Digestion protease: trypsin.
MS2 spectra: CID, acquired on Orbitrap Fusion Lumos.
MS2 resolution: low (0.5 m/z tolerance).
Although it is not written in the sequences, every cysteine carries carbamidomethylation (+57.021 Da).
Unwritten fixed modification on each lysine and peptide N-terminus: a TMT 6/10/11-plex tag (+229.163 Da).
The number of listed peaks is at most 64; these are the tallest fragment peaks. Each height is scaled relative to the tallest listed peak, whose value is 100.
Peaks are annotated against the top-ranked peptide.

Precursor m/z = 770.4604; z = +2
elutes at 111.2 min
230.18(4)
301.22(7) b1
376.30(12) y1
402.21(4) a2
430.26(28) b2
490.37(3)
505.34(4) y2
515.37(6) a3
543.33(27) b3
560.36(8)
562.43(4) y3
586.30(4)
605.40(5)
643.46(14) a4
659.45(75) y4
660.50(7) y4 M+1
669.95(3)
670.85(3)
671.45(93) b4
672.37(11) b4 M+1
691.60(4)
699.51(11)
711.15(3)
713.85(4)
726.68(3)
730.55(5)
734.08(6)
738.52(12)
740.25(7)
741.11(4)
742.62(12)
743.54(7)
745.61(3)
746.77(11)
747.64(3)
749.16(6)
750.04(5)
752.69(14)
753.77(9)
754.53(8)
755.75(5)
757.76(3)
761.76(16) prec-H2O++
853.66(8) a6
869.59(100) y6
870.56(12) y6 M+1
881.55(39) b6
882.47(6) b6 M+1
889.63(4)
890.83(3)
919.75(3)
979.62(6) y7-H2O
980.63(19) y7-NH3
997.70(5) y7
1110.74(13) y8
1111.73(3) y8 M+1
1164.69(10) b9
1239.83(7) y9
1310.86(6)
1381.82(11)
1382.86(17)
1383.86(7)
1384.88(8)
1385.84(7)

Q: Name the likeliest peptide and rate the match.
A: AELQPLPGEK, very strong

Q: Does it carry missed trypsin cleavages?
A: Zero.

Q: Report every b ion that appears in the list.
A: b1, b2, b3, b4, b6 and b9.